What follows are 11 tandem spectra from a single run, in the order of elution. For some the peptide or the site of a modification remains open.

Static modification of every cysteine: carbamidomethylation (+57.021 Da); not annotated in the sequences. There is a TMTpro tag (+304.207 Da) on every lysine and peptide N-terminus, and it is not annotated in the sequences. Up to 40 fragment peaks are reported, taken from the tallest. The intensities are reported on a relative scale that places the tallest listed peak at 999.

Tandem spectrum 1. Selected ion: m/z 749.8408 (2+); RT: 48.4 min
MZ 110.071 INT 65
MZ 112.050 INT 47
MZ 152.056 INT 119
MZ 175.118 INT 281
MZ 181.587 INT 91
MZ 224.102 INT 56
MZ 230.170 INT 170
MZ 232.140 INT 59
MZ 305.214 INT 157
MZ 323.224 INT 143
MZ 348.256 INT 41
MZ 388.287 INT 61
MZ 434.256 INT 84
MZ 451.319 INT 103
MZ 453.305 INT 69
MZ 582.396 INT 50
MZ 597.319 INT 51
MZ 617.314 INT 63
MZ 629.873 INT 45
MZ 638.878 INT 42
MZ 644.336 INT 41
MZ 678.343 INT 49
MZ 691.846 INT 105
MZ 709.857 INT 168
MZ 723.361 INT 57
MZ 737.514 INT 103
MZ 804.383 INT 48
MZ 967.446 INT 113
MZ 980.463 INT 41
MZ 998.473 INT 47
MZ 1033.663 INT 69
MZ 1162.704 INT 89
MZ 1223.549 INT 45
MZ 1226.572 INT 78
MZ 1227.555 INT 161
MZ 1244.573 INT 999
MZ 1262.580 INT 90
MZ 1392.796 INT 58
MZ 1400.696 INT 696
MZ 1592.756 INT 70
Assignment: EYGS(ph)TSSIDR
P(correct): 90%
Explained intensity: 20%
Source protein: Signal-induced proliferation-associated 1-like protein 2 (Sipa1l2, Q80TE4)
Residues whose order the peaks leave open: G3-S4, T5-D9
Labelled peaks: 175.12 = y1; 305.21 = tag ion; 434.26 = b1; 597.32 = b2; 678.34 = y6; 723.36 = b4-H3PO4; 804.38 = y8-H3PO4; 967.45 = y9-H3PO4; 998.47 = b7-H3PO4; 1226.57 = b9-H3PO4

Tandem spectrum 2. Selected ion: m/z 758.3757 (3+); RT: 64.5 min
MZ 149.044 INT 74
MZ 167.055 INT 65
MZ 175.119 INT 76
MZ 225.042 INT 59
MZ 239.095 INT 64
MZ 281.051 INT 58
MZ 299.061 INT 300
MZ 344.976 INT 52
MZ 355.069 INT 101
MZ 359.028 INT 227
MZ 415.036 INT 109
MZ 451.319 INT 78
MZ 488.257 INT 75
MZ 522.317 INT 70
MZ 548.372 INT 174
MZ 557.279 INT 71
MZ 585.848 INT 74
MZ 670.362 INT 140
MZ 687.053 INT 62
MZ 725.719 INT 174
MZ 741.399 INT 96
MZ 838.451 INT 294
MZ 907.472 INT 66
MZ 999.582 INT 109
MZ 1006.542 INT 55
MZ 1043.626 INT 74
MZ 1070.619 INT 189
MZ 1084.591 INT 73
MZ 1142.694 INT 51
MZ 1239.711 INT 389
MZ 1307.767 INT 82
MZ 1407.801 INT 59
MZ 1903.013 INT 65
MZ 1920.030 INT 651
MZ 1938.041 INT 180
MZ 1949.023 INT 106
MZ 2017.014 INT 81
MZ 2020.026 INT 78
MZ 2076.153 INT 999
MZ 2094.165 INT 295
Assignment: RPAGGSLGAVS(ph)PALS(ph)GGQAR
P(correct): 90%
Explained intensity: 24%
Source protein: Ras-related protein Rab-12 (Rab12, P35283)
Residues whose order the peaks leave open: R1-V10, S11-S15, G16-A19
Labelled peaks: 175.12 = y1; 488.26 = y5; 557.28 = y6-H3PO4; 585.85 = b10²⁺; 670.36 = y7-H3PO4; 725.72 = precursor-H3PO4³⁺; 741.40 = y8-H3PO4; 838.45 = y9-H3PO4; 1239.71 = b11-H3PO4; 1407.80 = b13-H3PO4

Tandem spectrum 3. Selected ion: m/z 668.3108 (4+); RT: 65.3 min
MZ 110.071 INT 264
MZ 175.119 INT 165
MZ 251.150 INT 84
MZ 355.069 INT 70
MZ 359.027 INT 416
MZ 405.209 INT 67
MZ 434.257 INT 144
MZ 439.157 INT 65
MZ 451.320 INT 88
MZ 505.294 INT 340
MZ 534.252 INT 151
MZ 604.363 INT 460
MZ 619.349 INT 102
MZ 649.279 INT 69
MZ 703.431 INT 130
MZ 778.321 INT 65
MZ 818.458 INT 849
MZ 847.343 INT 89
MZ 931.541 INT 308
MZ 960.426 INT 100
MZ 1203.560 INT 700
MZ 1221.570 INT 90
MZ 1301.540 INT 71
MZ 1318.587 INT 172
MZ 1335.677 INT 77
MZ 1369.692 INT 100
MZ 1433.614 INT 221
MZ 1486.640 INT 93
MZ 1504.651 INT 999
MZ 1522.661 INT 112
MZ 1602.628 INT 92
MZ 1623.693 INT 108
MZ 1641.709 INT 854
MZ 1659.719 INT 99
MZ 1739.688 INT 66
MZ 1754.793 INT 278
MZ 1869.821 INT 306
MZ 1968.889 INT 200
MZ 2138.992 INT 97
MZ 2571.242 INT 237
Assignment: EAVVDLHADDSRIS(ph)EDETER
P(correct): 95%
Close rivals: EAVVDLHADDS(ph)RISEDETER, probability 5%
The site of the modification is ambiguous.
Explained intensity: 83%
Source protein: Apoptotic chromatin condensation inducer in the nucleus (Acin1, Q9JIX8)
Residues whose order the peaks leave open: A8-D10, S11-S14, T18-E19
Labelled peaks (best match): 110.07 = imm(H); 175.12 = y1; 251.15 = int LH; 405.21 = y3; 434.26 = b1; 439.16 = int HADD; 505.29 = b2; 534.25 = y4; 604.36 = b3; 649.28 = y5; 703.43 = b4; 778.32 = y6; 818.46 = b5; 847.34 = y7-H3PO4; 931.54 = b6; 960.43 = y8-H3PO4; 1203.56 = y10-H3PO4; 1301.54 = y10; 1318.59 = y11-H3PO4; 1369.69 = b10; 1433.61 = y12-H3PO4; 1504.65 = y13-H3PO4; 1602.63 = y13; 1641.71 = y14-H3PO4; 1739.69 = y14; 1754.79 = y15-H3PO4; 1869.82 = y16-H3PO4; 1968.89 = y17-H3PO4; 2138.99 = y19-H3PO4

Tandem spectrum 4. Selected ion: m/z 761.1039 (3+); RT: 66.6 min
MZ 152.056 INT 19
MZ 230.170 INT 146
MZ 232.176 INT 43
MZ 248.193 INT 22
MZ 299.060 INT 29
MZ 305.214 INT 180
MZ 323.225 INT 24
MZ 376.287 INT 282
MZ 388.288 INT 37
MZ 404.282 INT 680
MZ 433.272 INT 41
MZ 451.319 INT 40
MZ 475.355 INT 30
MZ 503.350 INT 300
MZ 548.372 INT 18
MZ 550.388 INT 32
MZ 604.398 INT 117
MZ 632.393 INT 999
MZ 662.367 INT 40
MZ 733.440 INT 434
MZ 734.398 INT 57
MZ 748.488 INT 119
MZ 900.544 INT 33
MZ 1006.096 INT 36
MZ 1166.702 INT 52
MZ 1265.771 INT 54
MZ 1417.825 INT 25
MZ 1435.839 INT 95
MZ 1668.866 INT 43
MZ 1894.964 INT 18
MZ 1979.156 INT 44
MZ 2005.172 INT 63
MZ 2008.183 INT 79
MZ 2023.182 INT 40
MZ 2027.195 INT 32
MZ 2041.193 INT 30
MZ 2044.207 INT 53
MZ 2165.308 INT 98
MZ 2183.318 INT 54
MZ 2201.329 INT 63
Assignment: QSVDKVTS(ph)PTKV
P(correct): 80%
Close rivals: QSVDKVT(ph)SPTKV, probability 10%
The site of the modification is ambiguous.
Source protein: Caldesmon 1 (Cald1, E9QA15)
Labelled peaks (best match): 305.21 = tag ion; 433.27 = b1; 550.39 = y2; 734.40 = b4; 748.49 = y4; 1166.70 = b5; 1265.77 = b6; 1435.84 = b8-H3PO4

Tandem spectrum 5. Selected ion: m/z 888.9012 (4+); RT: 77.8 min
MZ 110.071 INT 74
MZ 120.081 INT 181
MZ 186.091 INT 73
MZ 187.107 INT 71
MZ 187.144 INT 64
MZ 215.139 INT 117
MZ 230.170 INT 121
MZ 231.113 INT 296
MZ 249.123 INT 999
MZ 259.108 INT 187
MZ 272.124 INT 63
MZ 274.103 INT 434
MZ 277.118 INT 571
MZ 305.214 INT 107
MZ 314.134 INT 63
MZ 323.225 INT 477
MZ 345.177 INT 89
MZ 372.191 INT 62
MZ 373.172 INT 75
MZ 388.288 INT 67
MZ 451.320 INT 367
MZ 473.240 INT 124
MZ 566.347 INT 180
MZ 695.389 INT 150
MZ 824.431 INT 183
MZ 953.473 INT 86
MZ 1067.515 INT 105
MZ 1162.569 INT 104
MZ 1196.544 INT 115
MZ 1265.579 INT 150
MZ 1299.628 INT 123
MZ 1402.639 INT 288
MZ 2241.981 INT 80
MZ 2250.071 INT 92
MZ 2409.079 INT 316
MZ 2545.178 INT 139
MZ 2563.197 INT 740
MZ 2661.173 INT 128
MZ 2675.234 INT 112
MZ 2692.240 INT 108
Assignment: EFITGDVEPTDAESAWHS(ph)ENEEEDK
P(correct): 80%
Close rivals: EFIT(ph)GDVEPTDAESAWHSENEEEDK, probability 5%
The site of the modification is ambiguous.
Source protein: Nucleosome assembly protein 1-like 4 (Nap1l4, Q78ZA7)
Labelled peaks (best match): 110.07 = imm(H); 120.08 = imm(F); 272.12 = int GDV; 274.10 = int TGD; 305.21 = tag ion; 314.13 = int PTD; 373.17 = int TGDV; 451.32 = y1; 566.35 = y2; 695.39 = y3; 824.43 = y4; 953.47 = y5; 1067.52 = y6; 1265.58 = y8-H3PO4; 1402.64 = y9-H3PO4

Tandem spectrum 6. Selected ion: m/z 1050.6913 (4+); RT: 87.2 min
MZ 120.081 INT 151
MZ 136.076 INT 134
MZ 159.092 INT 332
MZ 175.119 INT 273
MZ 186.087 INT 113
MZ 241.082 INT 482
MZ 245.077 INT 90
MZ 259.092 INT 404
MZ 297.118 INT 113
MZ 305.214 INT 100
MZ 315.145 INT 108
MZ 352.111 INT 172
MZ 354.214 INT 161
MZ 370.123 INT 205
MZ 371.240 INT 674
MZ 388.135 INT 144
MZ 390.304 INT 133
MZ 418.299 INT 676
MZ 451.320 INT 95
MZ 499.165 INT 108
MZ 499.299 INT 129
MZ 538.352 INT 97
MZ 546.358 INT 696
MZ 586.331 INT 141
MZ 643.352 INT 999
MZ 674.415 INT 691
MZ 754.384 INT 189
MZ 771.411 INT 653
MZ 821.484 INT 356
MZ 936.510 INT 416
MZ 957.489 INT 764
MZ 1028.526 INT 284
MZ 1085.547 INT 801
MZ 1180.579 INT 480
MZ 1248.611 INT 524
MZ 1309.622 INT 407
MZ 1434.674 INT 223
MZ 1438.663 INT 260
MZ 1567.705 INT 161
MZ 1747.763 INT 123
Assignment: IQQFDDEEEEEEEGQGSAES(ph)DGEYGAWQGSQPVR
P(correct): 65%
Close rivals: IQQFDDEEEEEEEGQGS(ph)AESDGEYGAWQGSQPVR, probability 35%
The site of the modification is ambiguous.
Source protein: Serine/threonine-protein phosphatase 6 regulatory subunit 1 (Ppp6r1, Q7TSI3)
Labelled peaks (best match): 120.08 = imm(F); 136.08 = imm(Y); 159.09 = imm(W); 175.12 = y1; 186.09 = int GQ; 241.08 = int EE-H2O; 245.08 = int DE; 259.09 = int EE; 305.21 = tag ion; 315.15 = int WQ; 354.21 = y3-NH3; 370.12 = int EEE-H2O; 371.24 = y3; 388.14 = int EEE; 390.30 = a1; 418.30 = b1; 499.30 = y4; 546.36 = b2; 586.33 = y5; 643.35 = y6; 674.42 = b3; 754.38 = y7-NH3; 771.41 = y7; 821.48 = b4; 936.51 = b5; 957.49 = y8; 1028.53 = y9; 1085.55 = y10; 1180.58 = b7; 1248.61 = y11; 1309.62 = b8; 1434.67 = y13; 1438.66 = b9; 1567.71 = b10; 1747.76 = y16-H3PO4

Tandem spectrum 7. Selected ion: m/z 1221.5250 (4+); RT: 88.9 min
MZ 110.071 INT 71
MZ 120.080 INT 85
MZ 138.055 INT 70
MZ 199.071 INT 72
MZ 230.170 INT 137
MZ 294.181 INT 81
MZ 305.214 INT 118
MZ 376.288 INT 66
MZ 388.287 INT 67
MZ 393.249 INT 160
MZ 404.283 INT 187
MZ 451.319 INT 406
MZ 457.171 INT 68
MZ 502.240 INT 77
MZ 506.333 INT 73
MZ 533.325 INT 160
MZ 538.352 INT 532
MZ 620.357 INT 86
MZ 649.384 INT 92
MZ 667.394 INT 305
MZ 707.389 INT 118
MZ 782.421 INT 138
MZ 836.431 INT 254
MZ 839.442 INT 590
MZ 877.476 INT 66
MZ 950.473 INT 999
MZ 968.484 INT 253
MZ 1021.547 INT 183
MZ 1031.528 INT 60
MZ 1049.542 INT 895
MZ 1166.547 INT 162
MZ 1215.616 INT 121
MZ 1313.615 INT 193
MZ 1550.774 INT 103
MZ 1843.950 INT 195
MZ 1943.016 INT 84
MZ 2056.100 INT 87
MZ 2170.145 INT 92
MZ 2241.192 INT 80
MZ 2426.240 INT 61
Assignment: VESSENVPS(ph)PTHPPVVINAADDDEDDDDQFS(ph)EEGDESK
P(correct): 95%
Explained intensity: 89%
Source protein: Zinc finger CCCH domain-containing protein 11A (Zc3h11a, Q6NZF1)
Residues whose order the peaks leave open: P8-E32
Labelled peaks: 110.07 = imm(H); 120.08 = imm(F); 294.18 = int PPV; 305.21 = tag ion; 376.29 = a1; 393.25 = int PPVV; 404.28 = b1; 451.32 = y1; 506.33 = int PPVVI; 533.33 = b2; 538.35 = y2; 620.36 = b3; 649.38 = y3-H2O; 667.39 = y3; 707.39 = b4; 782.42 = y4; 836.43 = b5; 839.44 = y5; 950.47 = b6; 968.48 = y6; 1021.55 = a7; 1031.53 = b7-H2O; 1049.54 = b7; 1166.55 = y8-H3PO4; 1215.62 = b9-H3PO4; 1550.77 = b12-H3PO4; 1843.95 = b15-H3PO4; 1943.02 = b16-H3PO4; 2056.10 = b17-H3PO4; 2170.15 = b18-H3PO4; 2241.19 = b19-H3PO4

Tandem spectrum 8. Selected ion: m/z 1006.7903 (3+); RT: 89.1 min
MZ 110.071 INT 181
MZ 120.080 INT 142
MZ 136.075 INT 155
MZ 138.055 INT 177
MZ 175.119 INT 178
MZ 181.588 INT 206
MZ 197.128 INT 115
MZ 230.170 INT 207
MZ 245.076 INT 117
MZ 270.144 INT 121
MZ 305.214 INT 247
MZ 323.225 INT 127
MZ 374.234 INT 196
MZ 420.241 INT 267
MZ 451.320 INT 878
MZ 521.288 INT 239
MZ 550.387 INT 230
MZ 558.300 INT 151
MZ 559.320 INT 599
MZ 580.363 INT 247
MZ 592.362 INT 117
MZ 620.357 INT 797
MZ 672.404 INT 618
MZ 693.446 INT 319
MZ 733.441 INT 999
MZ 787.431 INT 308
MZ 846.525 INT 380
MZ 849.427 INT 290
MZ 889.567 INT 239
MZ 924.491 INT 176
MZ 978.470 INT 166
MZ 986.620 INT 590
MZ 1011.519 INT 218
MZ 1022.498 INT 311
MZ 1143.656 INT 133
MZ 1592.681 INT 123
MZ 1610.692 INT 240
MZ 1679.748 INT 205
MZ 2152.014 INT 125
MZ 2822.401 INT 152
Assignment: DTVIIVS(ph)EPS(ph)EDEESHDLPSVTR
P(correct): 95%
Explained intensity: 51%
Source protein: SWI/SNF-related matrix-associated actin-dependent regulator of chromatin subfamily A containing DEAD/H box 1 (Smarcad1, Q04692)
Residues whose order the peaks leave open: V6-E14, P19-T22
Labelled peaks: 110.07 = imm(H); 175.12 = y1; 245.08 = int ED; 305.21 = tag ion; 420.24 = b1; 521.29 = b2; 559.32 = y5; 592.36 = a3; 620.36 = b3; 672.40 = y6; 733.44 = b4; 787.43 = y7; 846.53 = b5; 924.49 = y8; 1011.52 = y9; 1143.66 = b8-H3PO4; 1679.75 = y15-H3PO4

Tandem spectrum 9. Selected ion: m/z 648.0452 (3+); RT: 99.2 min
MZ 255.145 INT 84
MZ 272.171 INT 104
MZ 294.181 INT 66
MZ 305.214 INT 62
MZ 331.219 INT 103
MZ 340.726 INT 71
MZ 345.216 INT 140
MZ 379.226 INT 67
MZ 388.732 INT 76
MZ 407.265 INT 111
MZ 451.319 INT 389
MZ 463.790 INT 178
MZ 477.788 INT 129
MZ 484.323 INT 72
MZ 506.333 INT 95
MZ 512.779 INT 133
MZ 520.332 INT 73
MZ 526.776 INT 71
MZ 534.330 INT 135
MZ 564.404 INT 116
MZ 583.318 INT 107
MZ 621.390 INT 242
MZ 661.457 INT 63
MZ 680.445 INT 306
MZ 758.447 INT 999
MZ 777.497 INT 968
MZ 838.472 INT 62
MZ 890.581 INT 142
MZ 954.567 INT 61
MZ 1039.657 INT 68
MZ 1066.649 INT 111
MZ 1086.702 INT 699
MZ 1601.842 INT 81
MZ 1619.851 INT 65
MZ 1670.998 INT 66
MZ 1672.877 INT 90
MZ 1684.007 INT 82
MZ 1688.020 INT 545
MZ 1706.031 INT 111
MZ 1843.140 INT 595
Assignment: RVES(ph)PVLPPVLVPR
P(correct): 99%
Explained intensity: 57%
Residues whose order the peaks leave open: R1-E3, P5-V6, P9-V10, L11-V12, P13-R14
Labelled peaks: 255.15 = y2-NH3; 272.17 = y2; 294.18 = int PPV; 305.21 = tag ion; 340.73 = y6²⁺; 345.22 = b3²⁺; 407.27 = int PVLP; 477.79 = b6-H3PO4²⁺; 484.32 = y4; 506.33 = int PPVLV; 526.78 = b6²⁺; 534.33 = b7-H3PO4²⁺; 583.32 = b7²⁺; 680.45 = y6; 758.45 = b4-H3PO4; 777.50 = y7; 890.58 = y8; 954.57 = b6-H3PO4; 1086.70 = y10

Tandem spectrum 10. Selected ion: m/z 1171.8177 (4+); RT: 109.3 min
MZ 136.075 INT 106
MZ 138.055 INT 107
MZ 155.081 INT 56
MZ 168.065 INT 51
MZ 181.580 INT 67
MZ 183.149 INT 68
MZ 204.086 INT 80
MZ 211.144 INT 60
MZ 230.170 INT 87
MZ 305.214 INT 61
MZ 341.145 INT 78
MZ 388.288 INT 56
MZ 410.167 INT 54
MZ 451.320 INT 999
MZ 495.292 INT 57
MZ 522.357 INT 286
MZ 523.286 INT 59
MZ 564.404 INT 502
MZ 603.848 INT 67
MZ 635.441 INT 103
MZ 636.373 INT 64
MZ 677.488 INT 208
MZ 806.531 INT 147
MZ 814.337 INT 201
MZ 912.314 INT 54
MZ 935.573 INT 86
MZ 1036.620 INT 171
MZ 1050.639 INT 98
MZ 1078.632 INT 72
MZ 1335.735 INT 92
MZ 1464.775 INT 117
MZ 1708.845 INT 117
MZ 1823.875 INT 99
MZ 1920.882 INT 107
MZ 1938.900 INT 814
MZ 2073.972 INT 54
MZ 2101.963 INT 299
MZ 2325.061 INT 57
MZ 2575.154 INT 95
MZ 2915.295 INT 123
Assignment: RTFQQIQEEEDDDYPGSYS(ph)PQDPSAGPLLTEELIK
P(correct): 60%
Close rivals: RTFQQIQEEEDDDYPGS(ph)YSPQDPSAGPLLTEELIK, probability 25%
The site of the modification is ambiguous.
Source protein: Regulation of nuclear pre-mRNA domain-containing protein 1B (Rprd1b, Q9CSU0)
Labelled peaks (best match): 136.08 = imm(Y); 155.08 = int PG; 183.15 = int PL-CO; 211.14 = int PL; 305.21 = tag ion; 341.15 = int PQD; 451.32 = y1; 523.29 = int PSAGPL; 564.40 = y2; 603.85 = b7²⁺; 677.49 = y3; 806.53 = y4; 935.57 = y5; 1036.62 = y6; 1050.64 = a6; 1078.63 = b6; 1335.74 = b8; 1464.78 = b9; 1708.85 = b11; 1823.88 = b12; 1920.88 = b13-H2O; 1938.90 = b13; 2073.97 = a14; 2101.96 = b14; 2325.06 = b17-H2O; 2575.15 = b19-H3PO4; 2915.30 = b22-H3PO4

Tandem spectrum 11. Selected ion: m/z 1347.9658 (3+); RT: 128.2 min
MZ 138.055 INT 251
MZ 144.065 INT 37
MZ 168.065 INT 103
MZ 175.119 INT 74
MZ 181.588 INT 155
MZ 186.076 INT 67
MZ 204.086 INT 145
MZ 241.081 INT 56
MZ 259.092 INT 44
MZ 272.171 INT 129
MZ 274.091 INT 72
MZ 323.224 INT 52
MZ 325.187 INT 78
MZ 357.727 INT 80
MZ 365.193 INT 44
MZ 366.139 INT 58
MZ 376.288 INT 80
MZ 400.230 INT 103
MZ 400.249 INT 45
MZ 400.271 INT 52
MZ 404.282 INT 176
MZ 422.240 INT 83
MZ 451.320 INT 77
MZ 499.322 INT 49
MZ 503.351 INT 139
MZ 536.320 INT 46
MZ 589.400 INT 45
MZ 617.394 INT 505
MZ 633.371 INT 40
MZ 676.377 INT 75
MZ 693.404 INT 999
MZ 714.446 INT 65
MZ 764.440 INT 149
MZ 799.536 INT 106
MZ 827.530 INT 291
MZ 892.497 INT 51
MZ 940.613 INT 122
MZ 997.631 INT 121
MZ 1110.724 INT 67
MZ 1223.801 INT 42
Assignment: VVNPLIGLLGEYGGDS(ph)DYEEEEEEEQAPPVQPR
P(correct): 30%
Close rivals: VVNPLIGLLGEYGGDSDY(ph)EEEEEEEQAPPVQPR, probability 30%; VVNPLIGLLGEY(ph)GGDSDYEEEEEEEQAPPVQPR, probability 30%
The site of the modification is ambiguous.
Source protein: RNA binding motif protein 6 (Rbm6, S4R1W5)
Labelled peaks (best match): 175.12 = y1; 241.08 = int EE-H2O; 259.09 = int EE; 272.17 = y2; 325.19 = int NPL; 376.29 = a1; 400.23 = y3; 404.28 = b1; 422.24 = int PPVQ; 503.35 = b2; 589.40 = a3; 617.39 = b3; 676.38 = y6-NH3; 693.40 = y6; 714.45 = b4; 764.44 = y7; 799.54 = a5; 827.53 = b5; 892.50 = y8; 940.61 = b6; 997.63 = b7; 1110.72 = b8; 1223.80 = b9

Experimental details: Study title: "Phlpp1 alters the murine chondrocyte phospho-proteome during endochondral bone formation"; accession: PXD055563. The material is from Mus musculus. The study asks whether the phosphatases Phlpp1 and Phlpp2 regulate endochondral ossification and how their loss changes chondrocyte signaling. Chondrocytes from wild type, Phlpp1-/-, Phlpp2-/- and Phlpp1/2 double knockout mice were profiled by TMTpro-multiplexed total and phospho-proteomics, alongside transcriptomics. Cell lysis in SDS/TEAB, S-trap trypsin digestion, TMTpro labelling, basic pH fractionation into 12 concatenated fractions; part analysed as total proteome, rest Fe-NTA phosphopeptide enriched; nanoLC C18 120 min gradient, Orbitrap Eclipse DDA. Recorded for this sample: material: chondrocytes; extract: phosphopeptide enriched (Fe-NTA); fraction: 04. The digesting enzyme was trypsin.